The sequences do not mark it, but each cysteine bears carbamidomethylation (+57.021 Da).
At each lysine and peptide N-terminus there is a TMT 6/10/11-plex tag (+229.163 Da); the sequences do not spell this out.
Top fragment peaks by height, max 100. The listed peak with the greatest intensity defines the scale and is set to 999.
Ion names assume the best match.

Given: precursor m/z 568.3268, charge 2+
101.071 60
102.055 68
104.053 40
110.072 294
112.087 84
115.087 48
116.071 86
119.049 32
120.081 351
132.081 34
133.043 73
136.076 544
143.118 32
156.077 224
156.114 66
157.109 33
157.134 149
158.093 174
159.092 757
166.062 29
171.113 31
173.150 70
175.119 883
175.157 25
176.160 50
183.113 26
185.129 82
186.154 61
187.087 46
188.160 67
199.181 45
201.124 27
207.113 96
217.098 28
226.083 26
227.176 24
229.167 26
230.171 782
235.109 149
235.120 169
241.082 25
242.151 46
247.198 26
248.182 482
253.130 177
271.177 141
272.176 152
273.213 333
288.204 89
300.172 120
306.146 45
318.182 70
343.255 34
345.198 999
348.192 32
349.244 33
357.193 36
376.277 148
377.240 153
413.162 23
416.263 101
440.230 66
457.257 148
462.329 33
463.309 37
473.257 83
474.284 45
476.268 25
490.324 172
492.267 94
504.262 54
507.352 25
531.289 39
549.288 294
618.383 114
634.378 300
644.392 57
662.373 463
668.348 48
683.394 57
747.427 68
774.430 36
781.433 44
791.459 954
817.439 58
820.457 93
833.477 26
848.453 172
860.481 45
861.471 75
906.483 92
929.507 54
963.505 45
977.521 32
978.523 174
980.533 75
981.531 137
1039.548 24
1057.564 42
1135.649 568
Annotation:
m/z 175.119: y1 +R
m/z 288.204: y2 +L
m/z 474.284: y3 +W
m/z 644.392: y5 +GI
m/z 791.459: y6 +F
m/z 345.198: b1 +N(+0.98)
m/z 492.267: b2 +F
m/z 549.288: b3 +G
m/z 662.373: b4 +I
m/z 848.453: b5 +W
m/z 157.109: y1-H2O
m/z 158.093: y1-NH3
m/z 271.177: y2-NH3
m/z 457.257: y3-NH3
m/z 774.430: y6-NH3
m/z 634.378: a4
m/z 820.457: a5
m/z 1135.649: prec
m/z 143.118: internal GI-CO
m/z 171.113: internal GI
m/z 272.176: internal IW-CO
m/z 300.172: internal IW
m/z 318.182: internal FGI
m/z 357.193: internal GIW
m/z 504.262: internal FGIW
m/z 112.087: Imm-R-NH3
m/z 120.081: Imm-F
m/z 159.092: Imm-W
m/z 230.171: whole tag
Leading candidate: N(+0.98)FGIWLR - 99%
Modified residues: deamidation on N1
Theoretical neutral mass: 1134.6389 Da
Precursor mass error: +0.2 ppm
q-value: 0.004
Precursor neutral mass: 1134.639 Da
Order not shown by the fragments: none

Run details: Species: Homo sapiens. Human iPSC-derived alveolar epithelial type 2 cells (iAEC2s) engineered with a doxycycline-inducible oncogenic KRAS G12D cassette were used to model the earliest events of lung adenocarcinoma initiation. Dox-exposed and vehicle-exposed cells were compared by TMT-labelled deep proteomics and phosphoproteomics; all eight samples were pooled in one TMT set, so every run holds both conditions. Peptides were produced with trypsin as the protease. The experiment used Q Exactive HF-X as its mass spectrometer. Charge deconvolution was applied to those fragments whose charge was readable.